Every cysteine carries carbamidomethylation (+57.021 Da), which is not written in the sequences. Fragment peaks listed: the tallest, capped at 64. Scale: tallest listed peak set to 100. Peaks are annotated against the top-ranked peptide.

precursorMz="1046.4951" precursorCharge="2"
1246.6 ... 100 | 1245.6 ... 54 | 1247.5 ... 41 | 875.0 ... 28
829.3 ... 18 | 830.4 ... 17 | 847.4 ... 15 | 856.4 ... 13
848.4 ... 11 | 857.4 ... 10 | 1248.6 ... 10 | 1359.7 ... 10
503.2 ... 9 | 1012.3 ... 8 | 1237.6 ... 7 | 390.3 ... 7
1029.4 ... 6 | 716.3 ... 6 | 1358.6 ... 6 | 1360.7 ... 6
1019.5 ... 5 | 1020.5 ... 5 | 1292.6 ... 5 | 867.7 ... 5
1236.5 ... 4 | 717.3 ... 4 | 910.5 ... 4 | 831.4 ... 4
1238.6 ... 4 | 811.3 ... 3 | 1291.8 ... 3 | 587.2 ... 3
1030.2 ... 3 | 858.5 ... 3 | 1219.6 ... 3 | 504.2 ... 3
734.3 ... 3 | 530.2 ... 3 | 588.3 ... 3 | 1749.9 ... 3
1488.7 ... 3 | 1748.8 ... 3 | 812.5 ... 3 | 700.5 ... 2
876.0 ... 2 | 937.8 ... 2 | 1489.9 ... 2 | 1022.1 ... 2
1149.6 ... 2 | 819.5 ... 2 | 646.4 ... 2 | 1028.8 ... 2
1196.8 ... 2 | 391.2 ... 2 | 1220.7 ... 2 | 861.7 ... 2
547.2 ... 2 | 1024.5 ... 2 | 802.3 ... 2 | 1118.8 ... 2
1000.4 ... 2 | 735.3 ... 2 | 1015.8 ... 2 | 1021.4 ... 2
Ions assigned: 547.2 (y4); 646.4 (y5); 856.4 (y7); 1019.5 (y8); 1245.6 (y10); 1358.6 (y11); 734.3 (b7); 847.4 (b8); 1236.5 (b11); 530.2 (y4-NH3); 587.2 (b6-H2O); 716.3 (b7-H2O); 829.3 (b8-H2O); 819.5 (a8)
Proposed peptides:
  EGSAPYEIPEYPIVENER [highly likely]
Modifications: none
Calculated mass: 2090.9797 Da
Matched intensity: 27%
Cleavages seen: 6 of 17
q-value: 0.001
Organism: Magallana gigas

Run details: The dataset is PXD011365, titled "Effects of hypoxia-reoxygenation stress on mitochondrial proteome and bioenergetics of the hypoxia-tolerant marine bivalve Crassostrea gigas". The sample was prepared from Magallana gigas. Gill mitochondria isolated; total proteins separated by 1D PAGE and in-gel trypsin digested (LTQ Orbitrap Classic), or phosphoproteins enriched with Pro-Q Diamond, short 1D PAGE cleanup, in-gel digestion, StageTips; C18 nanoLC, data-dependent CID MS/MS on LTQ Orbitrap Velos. Sample details: material: gill mitochondria; extract: phosphoprotein-enriched mitochondrial proteins. Peptides were produced with trypsin as the protease. Fragment tolerance: 0.5 m/z.